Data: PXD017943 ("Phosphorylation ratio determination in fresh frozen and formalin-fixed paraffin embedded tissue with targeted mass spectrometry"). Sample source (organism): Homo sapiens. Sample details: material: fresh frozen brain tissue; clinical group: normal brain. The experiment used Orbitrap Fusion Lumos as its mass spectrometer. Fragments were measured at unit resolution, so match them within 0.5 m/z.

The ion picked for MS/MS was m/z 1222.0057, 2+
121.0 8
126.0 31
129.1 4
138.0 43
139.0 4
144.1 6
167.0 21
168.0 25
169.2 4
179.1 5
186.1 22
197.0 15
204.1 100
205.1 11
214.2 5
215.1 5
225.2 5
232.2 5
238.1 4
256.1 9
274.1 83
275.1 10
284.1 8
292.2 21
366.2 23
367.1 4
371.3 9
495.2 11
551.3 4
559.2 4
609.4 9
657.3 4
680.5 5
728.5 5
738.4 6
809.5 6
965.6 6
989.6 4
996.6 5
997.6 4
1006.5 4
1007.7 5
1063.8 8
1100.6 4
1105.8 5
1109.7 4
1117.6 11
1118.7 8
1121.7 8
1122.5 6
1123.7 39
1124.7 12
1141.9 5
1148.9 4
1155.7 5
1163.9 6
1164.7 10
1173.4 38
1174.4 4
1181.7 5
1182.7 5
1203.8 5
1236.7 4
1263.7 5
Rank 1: GKDSYETSQLDDQS[Phospho]AETHSHK
Conf.: about even
Also possible: GKDSYETS[Phospho]QLDDQSAETHSHK, less likely; GKDSYET[Phospho]SQLDDQSAETHSHK, less likely
Organism: Homo sapiens
Observed mass: 2441.997 Da
What each peak is (top candidate): y1-H2O = 129.1, b2-H2O = 168.0, b2 = 186.1, y3 or b4-NH3 = 371.3, b5 = 551.3, y5 = 609.4, b6 = 680.5, y6 = 738.4, y7 = 809.5, b9 = 996.6, b9+i = 997.6, y9-H3PO4 = 1006.5, b10 = 1109.7, y10-H3PO4 = 1121.7, y10-H3PO4+i = 1122.5, p-H3PO4(2+) = 1173.4, y11-H3PO4 = 1236.7